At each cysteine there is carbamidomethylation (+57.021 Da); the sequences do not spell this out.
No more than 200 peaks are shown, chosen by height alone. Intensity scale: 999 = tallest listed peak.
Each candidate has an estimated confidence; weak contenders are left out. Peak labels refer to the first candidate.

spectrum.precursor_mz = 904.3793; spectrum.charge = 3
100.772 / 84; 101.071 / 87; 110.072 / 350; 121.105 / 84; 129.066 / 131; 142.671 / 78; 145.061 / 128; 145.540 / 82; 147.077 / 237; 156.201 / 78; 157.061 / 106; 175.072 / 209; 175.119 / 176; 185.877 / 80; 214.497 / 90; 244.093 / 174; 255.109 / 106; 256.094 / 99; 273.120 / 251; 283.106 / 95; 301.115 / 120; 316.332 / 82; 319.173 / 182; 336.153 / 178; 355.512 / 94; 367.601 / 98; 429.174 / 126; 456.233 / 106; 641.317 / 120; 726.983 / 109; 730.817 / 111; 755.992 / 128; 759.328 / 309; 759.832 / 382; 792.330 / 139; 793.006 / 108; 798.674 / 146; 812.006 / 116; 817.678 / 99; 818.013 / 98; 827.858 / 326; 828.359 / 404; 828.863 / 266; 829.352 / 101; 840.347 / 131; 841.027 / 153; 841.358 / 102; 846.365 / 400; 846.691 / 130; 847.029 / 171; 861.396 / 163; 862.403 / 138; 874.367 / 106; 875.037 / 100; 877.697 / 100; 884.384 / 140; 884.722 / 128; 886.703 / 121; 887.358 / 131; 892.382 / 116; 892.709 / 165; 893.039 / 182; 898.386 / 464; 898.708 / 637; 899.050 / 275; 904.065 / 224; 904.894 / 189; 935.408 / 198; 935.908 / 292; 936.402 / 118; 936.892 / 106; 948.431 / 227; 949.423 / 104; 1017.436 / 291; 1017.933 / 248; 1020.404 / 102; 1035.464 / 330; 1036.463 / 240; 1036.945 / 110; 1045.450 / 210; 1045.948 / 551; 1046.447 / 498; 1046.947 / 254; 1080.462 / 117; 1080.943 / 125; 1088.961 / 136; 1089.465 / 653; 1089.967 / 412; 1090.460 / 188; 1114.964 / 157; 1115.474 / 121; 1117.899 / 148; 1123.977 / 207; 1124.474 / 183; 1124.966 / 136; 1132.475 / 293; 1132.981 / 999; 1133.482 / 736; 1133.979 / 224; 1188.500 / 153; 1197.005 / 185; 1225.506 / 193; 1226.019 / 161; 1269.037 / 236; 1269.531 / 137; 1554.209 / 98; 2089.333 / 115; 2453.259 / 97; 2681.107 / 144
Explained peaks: 1132.981 y23²⁺, 1133.482 y23²⁺ isotope, 1089.465 y22²⁺, 898.708 prec-NH3³⁺, 1045.948 y21²⁺, 1046.447 y21²⁺ isotope, 898.386 prec-H2O³⁺, 1089.967 y22²⁺ isotope, 828.359 y17²⁺ isotope, 759.832 y16²⁺ isotope, 110.072 imm(H), 1035.464 y10, 827.858 y17²⁺, 759.328 y16²⁺, 935.908 y19²⁺, 1017.436 y20²⁺, 899.050 prec-NH3³⁺ isotope, 828.863 y17²⁺ 2nd isotope, 1046.947 y21²⁺ 2nd isotope, 273.120 internal SGQ, 1017.933 y20²⁺ isotope, 1036.463 y10 isotope, 147.077 a2, 1269.037 y26²⁺, 948.431 y9, 1133.979 y23²⁺ 2nd isotope, 175.072 b2, 1123.977 y23-H2O²⁺, 1225.506 b26²⁺, 1090.460 y22²⁺ 2nd isotope, 1197.005 y24²⁺, 1124.474 y23-H2O²⁺ isotope, 319.173 y3, 175.119 y1, 244.093 b3-H2O, 861.396 y8, 1188.500 y24-NH3²⁺, 862.403 y8 isotope, 1269.531 y26²⁺ isotope, 1124.966 y23-H2O²⁺ 2nd isotope, 145.061 internal SG, 429.174 b5-H2O, 1080.943 y22-NH3²⁺, 301.115 b4-H2O, 641.317 y6, 936.402 y19²⁺ isotope, 1080.462 y22-H2O²⁺, 892.382 y18²⁺, 730.817 y15²⁺, 1036.945 y21-H2O²⁺, 456.233 y4, 157.061 b2-H2O, 255.109 internal SGQ-H2O, 101.071 imm(Q)
Best hit: SSSGQSSGYSQ(+0.98)HGSGSGHSSGYGQHGSR
Confidence in the match: 85%
Calculated monoisotopic mass: 2710.0988 Da | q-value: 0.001 | Protein: Hornerin (HRNR, Q86YZ3) | Species: Homo sapiens

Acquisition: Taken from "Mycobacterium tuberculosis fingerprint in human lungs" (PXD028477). Organisms in this study: Homo sapiens and Mycobacterium tuberculosis H37Rv. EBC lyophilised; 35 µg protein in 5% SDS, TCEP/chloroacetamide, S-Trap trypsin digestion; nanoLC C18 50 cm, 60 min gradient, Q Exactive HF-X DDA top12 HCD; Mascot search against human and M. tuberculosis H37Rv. The sample: material: exhaled breath condensate; extract: total protein, trypsin digest. The proteins had been digested by trypsin. Measurements were performed with Q Exactive HF-X as the instrument.